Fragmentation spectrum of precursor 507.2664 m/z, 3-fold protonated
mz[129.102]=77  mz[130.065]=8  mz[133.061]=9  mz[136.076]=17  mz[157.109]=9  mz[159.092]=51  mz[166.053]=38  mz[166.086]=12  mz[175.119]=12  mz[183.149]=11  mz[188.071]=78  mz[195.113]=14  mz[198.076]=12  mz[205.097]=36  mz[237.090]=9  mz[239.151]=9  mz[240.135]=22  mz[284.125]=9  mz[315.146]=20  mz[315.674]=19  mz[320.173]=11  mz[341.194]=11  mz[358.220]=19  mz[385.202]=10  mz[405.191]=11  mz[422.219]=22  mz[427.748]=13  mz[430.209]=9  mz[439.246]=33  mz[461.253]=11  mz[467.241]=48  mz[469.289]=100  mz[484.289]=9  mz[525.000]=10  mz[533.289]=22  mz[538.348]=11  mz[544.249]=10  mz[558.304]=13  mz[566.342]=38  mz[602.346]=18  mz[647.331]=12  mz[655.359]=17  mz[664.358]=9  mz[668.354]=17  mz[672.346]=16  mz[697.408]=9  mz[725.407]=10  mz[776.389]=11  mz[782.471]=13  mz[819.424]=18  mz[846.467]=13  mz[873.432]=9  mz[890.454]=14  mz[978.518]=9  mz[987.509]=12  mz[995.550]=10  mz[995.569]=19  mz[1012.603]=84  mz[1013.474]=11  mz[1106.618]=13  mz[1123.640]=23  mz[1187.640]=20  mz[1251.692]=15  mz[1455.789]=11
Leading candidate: RTM[+15.9949]KPPFGQKQW
Certainty: very high, 99%
Close rivals: n/a
Mods: oxidation on M3; Formula: C69H106N20O17S; Monoisotopic mass: 1518.7766 Da; Error: +0.5 ppm; Share of listed intensity explained: 34%; Bonds covered: 6 of 11; From protein: EOG090X04TT (cox-15, Q22251); Position in protein: 88-99; Residues the ladder does not order: R1-M3, P6-Q9
Assignments:
ion	m/z
b4-CH4SO	469.289
imm. W	159.092
b5-CH4SO	566.342
y1	205.097
b10-CH4SO	1123.640
b4	533.289
b10	1187.640
y2-H2O	315.146
b5^2	315.674
b11-CH4SO	1251.692
y7	890.454
y9^2	558.304
y8	987.509
b3	405.191
b3-CH4SO	341.194
y3	461.253
b9-CH4SO	995.550
y7-NH3	873.432

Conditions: The material is from Caenorhabditis elegans. Conditions of this sample: strain: syp-4::ha(ie29); gfp::cosa-1(meIs8); genotype: HA-tagged SYP-4, GFP-tagged COSA-1; material: meiotic nuclei from germline; time: young adult (48 hours after L1); medium: peptone-enriched nematode growth medium with E. coli OP50; treatment: bait: anti-HA antibody (SYP-4::HA); extract: anti-HA immunoprecipitation, in-gel digestion. For digestion, chymotrypsin was used.